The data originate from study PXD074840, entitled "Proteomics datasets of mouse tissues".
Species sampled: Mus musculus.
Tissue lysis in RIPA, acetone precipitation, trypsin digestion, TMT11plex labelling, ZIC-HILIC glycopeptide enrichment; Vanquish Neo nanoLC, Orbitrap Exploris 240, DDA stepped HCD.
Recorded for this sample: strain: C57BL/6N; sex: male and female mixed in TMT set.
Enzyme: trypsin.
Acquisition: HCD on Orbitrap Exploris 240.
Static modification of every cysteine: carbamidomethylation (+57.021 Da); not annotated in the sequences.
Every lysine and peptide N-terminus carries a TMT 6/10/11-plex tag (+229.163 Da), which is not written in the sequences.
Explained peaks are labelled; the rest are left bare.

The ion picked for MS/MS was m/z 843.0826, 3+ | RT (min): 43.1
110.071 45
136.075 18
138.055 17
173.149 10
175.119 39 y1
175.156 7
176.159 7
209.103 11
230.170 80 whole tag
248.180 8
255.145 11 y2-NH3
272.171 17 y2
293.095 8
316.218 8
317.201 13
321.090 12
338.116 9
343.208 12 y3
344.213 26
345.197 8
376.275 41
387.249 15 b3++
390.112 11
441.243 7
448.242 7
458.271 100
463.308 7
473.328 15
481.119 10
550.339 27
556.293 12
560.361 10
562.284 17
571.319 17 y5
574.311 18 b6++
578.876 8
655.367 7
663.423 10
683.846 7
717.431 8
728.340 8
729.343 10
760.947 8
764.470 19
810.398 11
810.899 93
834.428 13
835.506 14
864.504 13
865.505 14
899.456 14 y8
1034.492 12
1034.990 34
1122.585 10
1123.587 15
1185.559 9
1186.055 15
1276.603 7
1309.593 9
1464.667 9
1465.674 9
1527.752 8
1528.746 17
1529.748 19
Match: AKDVCDSCSFNVDVEAPR
Est. probability: 90%
Could also be: none in contention
Mods: only the fixed ones
Molecular formula: C100[13C]8H173N27[15N]2O36S2
Monoisotopic mass: 2526.2249 Da
Explained intensity: 20%
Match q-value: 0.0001
Protein: Myosin-binding protein C, fast-type (Mybpc2, Q5XKE0)
Location: 136-153
Protein's organism: Mus musculus
Observed mass: 2526.226 Da
Order taken from the database: A1-D3, V4-D6, S7-F10, N11-D13, V14-E15